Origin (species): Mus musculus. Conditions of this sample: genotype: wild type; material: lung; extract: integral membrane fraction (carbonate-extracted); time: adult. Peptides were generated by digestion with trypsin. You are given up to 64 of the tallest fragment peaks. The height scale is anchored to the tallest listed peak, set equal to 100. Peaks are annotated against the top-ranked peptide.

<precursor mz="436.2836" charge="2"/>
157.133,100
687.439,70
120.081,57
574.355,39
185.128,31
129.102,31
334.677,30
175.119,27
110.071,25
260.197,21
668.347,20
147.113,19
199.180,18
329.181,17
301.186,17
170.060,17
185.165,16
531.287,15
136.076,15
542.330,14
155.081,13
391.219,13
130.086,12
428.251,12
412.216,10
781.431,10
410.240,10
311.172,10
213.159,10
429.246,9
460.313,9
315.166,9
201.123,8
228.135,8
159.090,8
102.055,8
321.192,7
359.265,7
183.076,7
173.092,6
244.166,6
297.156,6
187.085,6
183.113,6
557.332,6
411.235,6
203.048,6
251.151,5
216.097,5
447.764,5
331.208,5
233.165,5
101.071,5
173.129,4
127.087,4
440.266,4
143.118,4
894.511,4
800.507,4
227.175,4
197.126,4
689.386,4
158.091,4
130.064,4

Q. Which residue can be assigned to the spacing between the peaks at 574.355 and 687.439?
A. The interval measures 113.084 and matches leucine or isoleucine (L/I), residue mass 113.084.

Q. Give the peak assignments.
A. y1-H2O (129.102) | y1-NH3 (130.086) | y1 (147.113) | a2 (157.133) | b2 (185.128) | y2 (260.197) | int NTV-H2O (297.156) | int INT-H2O (311.172) | int NTV (315.166) | int INT (329.181) | y3 (359.265) | int INTV (428.251) | y4 (460.313) | y5-NH3 (557.332) | y5 (574.355) | y6 (687.439)

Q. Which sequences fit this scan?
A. ALINTVLK, probability 0.99

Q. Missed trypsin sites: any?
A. Missed cleavages: none.

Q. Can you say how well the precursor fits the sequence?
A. With a calculated m/z of 436.2842, the error comes to -1.4 ppm.